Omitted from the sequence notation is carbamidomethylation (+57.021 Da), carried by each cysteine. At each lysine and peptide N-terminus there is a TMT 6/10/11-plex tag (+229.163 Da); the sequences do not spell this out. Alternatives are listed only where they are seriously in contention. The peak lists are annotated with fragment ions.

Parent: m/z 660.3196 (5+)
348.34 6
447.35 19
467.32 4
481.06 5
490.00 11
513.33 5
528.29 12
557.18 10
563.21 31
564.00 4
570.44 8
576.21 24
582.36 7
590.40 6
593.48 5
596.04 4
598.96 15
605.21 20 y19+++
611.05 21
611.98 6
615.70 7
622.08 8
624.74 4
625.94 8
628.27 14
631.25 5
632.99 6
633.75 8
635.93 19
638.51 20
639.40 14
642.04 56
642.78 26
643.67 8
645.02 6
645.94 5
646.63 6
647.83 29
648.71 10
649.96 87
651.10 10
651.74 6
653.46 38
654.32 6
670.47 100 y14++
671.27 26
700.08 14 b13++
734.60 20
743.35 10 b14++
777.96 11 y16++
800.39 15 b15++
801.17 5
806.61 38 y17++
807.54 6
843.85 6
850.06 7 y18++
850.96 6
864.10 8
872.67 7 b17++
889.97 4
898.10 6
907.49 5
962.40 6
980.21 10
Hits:
* LVPRPGSGSSSGSSNSGSQPGSHPGSQSGSGER, probability 90%
Modified residues: only the fixed ones
Elemental formula: C128[13C]4H214N45[15N]O53
Monoisotopic mass: 3296.5569 Da
Cleavages seen: 6 of 32
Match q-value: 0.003
Measured neutral mass: 3296.562 Da
Order taken from the database: L1-S13, S18-Q19, P20-R33

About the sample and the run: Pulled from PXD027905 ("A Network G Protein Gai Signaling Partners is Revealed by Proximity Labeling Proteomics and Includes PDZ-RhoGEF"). The biological material was derived from Homo sapiens. The enzyme used for digestion was trypsin. The spectra come from Orbitrap Fusion, and fragmentation was by CID. Low-resolution MS/MS; allow 0.5 m/z on fragment masses.